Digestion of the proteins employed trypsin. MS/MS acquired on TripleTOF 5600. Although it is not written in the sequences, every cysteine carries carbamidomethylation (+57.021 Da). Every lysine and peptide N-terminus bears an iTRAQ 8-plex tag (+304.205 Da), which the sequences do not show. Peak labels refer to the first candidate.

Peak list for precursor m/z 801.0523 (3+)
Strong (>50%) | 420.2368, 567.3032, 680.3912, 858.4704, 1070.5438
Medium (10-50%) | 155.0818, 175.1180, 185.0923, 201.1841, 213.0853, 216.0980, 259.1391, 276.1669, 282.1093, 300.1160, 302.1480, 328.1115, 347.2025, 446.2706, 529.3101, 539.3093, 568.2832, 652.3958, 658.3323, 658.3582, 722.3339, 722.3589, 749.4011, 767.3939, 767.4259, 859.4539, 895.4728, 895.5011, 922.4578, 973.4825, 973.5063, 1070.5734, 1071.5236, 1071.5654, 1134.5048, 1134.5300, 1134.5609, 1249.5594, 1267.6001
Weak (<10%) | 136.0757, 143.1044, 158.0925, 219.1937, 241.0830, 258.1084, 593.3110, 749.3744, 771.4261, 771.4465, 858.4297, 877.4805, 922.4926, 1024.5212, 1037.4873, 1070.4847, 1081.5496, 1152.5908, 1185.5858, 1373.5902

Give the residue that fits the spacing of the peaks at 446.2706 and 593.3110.
Gap of 147.0404 observed, consistent with residue mass 147.0354 for methionine (M) with oxidation.

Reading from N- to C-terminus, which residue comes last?
R (arginine).

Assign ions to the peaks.
158.0925 is y1-NH3, 175.1180 is y1, 185.0923 is int. DP-CO, 213.0853 is int. DP, 216.0980 is int. SQ, 258.1084 is int. QE, 259.1391 is y2-NH3, 276.1669 is y2, 282.1093 is int. PDS-H2O, 300.1160 is int. PDS, 328.1115 is int. DPD, 347.2025 is y3, 420.2368 is b1, 446.2706 is y4, 529.3101 is y5-CH4SO, 539.3093 is a2, 567.3032 is b2, 593.3110 is y5, 652.3958 is a3, 680.3912 is b3, 722.3589 is y6, 749.4011 is b4-H2O, 767.4259 is b4, 858.4704 is y8-CH4SO, 877.4805 is b5-H2O, 895.4728 is b5, 922.4578 is y8, 1024.5212 is b6, 1037.4873 is y9, 1070.5438 is y10-CH4SO, 1081.5496 is b7, 1134.5609 is y10, 1152.5908 is b8, 1249.5594 is y11, 1267.6001 is b9

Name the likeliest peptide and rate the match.
DFLSQEGADPDSIEM(+15.99)VATR
Confidence in the match: 99%

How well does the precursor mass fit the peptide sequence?
The computed m/z is 801.0547; the error is therefore -3.0 ppm.

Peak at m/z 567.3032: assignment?
Assignment for m/z 567.3032: b2, i.e. the first 2 residues (DF), charge 1+.

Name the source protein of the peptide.
Laminin subunit beta 2 (LAMB2, A0ABI8ASV9), residues 1524 to 1542.